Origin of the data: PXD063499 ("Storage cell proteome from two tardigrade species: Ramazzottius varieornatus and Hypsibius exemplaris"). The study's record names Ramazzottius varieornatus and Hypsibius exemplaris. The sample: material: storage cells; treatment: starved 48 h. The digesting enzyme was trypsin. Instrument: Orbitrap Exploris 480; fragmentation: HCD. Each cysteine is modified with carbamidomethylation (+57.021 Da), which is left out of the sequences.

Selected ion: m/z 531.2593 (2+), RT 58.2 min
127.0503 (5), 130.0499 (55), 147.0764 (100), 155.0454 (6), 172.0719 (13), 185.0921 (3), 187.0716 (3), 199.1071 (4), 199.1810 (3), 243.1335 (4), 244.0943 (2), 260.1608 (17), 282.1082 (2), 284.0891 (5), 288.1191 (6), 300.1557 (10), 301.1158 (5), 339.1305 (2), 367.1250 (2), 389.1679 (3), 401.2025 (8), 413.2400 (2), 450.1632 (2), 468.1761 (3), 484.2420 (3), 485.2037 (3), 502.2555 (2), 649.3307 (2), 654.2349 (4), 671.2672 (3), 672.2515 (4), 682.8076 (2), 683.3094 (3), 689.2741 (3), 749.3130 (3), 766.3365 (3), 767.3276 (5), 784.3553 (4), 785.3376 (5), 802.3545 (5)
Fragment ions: 147.0764 y1 +Q | 260.1608 y2 +I | 172.0719 b2 +GN | 301.1158 b3 +E | 689.2741 b7 | 802.3545 b8 +L | 130.0499 y1-NH3 | 243.1335 y2-NH3 | 155.0454 b2-NH3 | 284.0891 b3-NH3 | 485.2037 b5-H2O | 671.2672 b7-H2O | 672.2515 b7-NH3 | 784.3553 b8-H2O | 785.3376 b8-NH3 | 187.0716 internal-GE | 244.0943 internal-NE | 288.1191 internal-TGE | 300.1557 internal-GEL | 389.1679 internal-ETTG | 401.2025 internal-TGEL | 413.2400 internal-GELI
Possible sequences:
1. GNETTGELIQ, probability 99%
Chemical formula: C43H72N12O19; Monoisotopic mass: 1060.5037 Da; Mass error: +0.4 ppm; Matched intensity: 83%; Bond coverage: 5 of 9; Protein match: Neurotransmitter-gated ion-channel ligand-binding domain-containing protein (RvY_16562-1, A0A1D1VYW6); Location: 236-245; Protein's organism: Ramazzottius varieornatus; Neutral mass: 1060.504 Da; Residues the ladder does not order: G1-N2, T4-E7